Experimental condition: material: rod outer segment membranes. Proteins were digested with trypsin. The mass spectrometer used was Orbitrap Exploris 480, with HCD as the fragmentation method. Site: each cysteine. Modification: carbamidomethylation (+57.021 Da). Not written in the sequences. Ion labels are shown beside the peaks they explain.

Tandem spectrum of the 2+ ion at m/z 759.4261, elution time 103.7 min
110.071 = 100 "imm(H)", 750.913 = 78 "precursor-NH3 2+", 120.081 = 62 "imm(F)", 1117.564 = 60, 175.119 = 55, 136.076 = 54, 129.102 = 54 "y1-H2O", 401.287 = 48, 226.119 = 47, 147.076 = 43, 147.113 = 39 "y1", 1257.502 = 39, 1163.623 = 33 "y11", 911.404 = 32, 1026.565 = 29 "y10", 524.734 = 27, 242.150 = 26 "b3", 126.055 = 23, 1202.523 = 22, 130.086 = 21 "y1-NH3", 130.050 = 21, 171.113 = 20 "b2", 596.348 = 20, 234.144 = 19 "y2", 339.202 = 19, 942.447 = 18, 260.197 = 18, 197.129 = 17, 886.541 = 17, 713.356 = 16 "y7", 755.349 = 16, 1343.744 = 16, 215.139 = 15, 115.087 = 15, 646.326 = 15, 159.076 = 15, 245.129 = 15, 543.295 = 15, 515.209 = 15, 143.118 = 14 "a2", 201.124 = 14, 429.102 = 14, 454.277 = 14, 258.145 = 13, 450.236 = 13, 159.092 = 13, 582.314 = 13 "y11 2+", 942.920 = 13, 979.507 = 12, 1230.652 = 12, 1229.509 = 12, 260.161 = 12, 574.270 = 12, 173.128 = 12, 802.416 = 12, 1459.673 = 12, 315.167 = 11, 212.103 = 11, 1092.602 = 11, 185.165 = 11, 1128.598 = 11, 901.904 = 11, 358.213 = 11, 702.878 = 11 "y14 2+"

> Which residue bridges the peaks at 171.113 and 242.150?
The match is alanine (A): gap 71.037, residue mass 71.037.

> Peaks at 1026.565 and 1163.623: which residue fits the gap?
That is a gap of 137.058, so it matches histidine (H) (residue mass 137.059).

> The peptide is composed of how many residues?
Residues: 15.

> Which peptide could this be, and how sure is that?
  IGAIHSLIFGGFASK (prob. 99%)

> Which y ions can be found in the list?
y1, y2, y7, y10, y11 and y14.

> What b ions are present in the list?
b2 and b3.

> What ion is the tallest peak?
Assignment for m/z 110.071: imm(H), i.e. the immonium ion of histidine.